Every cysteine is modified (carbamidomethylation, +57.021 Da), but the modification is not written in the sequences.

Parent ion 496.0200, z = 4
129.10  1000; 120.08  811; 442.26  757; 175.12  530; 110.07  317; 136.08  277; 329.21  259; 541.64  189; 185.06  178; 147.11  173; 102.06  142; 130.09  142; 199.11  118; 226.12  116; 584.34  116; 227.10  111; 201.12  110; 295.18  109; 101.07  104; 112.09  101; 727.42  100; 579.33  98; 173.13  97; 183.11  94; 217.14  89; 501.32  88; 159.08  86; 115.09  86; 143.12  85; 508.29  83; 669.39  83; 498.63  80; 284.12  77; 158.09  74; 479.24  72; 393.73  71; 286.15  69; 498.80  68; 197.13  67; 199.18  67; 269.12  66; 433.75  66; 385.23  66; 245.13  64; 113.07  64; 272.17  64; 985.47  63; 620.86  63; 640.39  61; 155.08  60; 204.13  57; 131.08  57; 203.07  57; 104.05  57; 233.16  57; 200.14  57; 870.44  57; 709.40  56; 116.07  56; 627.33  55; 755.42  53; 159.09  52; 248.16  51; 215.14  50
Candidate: DDKERPPFIPEGVVARR
Estimated confidence: 0.99
Mods: none
Theoretical neutral mass: 1980.0541 Da
Matched intensity: 50%
Bond coverage: 11 of 16
Species: Homo sapiens
Fragment ions: y1 175.12, y4 501.32, y6++ 329.21, y7++ 393.73, y8++ 442.26, y8+++ 295.18, y9++ 498.80, y11++ 620.86, y12++ 669.39, y13+++ 498.63, y14+++ 541.64, y15+++ 584.34, b8 985.47, y1-NH3 158.09, y3-NH3 385.23, y6-NH3 640.39, y8-NH3++ 433.75, a2 203.07, PE-CO internal 199.11, PF-CO internal 217.14, PE internal 227.10, PF internal 245.13, PEG internal 284.12, ER internal 286.15, E immonium 102.06, R-NH3 immonium 112.09, F immonium 120.08

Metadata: Source organism: Homo sapiens. Sample conditions: material: peripheral blood mononuclear cells; treatment: inflammatory stimulation; extract: nuclear proteins; method: Q Exactive LC-MS/MS. Peptides were generated by digestion with trypsin. Fragmentation | HCD.